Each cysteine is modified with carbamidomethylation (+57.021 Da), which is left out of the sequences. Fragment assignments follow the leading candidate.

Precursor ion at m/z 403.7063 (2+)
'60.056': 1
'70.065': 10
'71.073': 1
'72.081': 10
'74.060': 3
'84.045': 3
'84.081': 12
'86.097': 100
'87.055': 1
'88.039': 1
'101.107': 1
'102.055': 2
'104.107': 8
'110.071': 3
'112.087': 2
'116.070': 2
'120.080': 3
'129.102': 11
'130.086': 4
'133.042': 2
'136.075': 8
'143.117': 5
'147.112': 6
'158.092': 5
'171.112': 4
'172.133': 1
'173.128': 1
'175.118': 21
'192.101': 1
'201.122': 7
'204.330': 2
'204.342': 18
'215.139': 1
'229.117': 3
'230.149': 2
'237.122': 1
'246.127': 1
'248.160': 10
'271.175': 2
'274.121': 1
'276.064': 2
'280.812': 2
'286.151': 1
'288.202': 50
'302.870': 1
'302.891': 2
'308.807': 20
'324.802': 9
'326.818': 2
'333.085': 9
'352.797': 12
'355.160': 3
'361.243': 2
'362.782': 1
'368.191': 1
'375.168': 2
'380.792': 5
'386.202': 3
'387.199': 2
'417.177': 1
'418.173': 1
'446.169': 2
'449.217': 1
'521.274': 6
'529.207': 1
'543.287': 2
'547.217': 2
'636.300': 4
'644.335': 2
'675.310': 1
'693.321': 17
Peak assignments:
147.112  y1 +K
248.160  y2 +T
361.243  y3 +L
521.274  y4 +C
636.300  y5 +D
693.321  y6 +G
171.112  b2 +LG
446.169  b4 +DC
129.102  y1-H2O
130.086  y1-NH3
230.149  y2-H2O
675.310  y6-H2O
143.117  a2
418.173  a4
333.085  internal GDC
375.168  internal CLT
74.060  T immonium
84.081  K-NH3 immonium
86.097  L/I immonium
88.039  D immonium
101.107  K immonium
133.042  C(cam) immonium
Interpretation: LGDCLTK - 0.99
Mods: only the fixed ones | Molecular formula: C33H59N9O12S | Calculated mass: 805.4004 Da | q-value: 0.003 | Protein match: ADP/ATP translocase 1 (Slc25a4, P48962) | Precursor neutral mass: 805.398 Da | Order taken from the database: none

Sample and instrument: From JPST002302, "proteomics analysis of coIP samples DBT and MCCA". Sample from Mus musculus. Conditions of this sample: genotype: wild type; treatment: anti-MCCA antibody pull-down. Cleaved with trypsin. Spectra were acquired by HCD fragmentation; the instrument was Q Exactive.